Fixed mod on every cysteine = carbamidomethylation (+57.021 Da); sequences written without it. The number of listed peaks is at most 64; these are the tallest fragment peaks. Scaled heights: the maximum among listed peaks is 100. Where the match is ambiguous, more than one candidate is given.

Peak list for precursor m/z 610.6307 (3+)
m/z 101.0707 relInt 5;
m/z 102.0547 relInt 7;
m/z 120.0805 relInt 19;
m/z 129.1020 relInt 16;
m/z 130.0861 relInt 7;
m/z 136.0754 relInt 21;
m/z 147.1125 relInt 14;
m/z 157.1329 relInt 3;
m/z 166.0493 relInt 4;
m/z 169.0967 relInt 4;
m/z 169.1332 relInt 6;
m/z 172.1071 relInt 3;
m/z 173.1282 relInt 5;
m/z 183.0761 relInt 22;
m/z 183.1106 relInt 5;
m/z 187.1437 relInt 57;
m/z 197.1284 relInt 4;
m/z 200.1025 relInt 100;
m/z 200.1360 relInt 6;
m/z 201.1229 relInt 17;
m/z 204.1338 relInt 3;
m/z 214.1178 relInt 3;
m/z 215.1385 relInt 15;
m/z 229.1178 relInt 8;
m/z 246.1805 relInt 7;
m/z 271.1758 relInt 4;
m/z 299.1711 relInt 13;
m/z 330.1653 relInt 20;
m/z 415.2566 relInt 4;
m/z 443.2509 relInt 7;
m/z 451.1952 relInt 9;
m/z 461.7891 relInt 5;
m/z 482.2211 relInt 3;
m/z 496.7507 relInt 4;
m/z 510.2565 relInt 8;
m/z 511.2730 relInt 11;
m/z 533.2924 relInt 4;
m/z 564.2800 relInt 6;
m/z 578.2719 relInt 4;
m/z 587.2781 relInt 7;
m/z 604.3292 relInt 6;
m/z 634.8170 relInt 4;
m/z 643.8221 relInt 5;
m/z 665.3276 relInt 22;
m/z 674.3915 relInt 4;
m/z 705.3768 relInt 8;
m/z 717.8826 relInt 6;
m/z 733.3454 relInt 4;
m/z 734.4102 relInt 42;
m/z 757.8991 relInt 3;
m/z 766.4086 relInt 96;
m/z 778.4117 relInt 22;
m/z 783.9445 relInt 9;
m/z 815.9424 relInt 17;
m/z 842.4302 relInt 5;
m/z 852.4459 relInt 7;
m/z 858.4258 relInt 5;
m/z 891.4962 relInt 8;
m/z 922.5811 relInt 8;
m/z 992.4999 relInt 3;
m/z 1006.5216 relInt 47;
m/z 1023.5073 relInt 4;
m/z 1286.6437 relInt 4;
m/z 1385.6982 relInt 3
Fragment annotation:
- 147.1125: y1
- 204.1338: y2
- 533.2924: y5
- 604.3292: y6
- 705.3768: y7
- 852.4459: y8
- 229.1178: b2
- 129.1020: y1-18
- 130.0861: y1-17
- 102.0547: a1
- 201.1229: a2
- 120.0805: F immonium
- 136.0754: Y immonium
Matches:
* EVSTTPAYEFTATDLGK [90%]
PTMs: none | Molecular formula: C81H124N18O30 | Share of listed intensity explained: 17% | Backbone bonds with an ion: 7 of 16 | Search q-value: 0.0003 | Order taken from the database: E1-V2, S3-E9, T13-L15
Likely also present: TIDIITLGCSK [z=2] - b2 215.1385, b3 330.1653, b4 443.2509, y4 451.1952, y5 564.2800, y6 665.3276, y7 778.4117, y8 891.4962, y9 1006.5216

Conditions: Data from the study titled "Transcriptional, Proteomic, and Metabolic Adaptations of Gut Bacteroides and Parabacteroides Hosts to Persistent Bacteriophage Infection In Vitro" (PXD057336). Proteins were digested with trypsin. Acquired on Orbitrap Exploris 480 with HCD.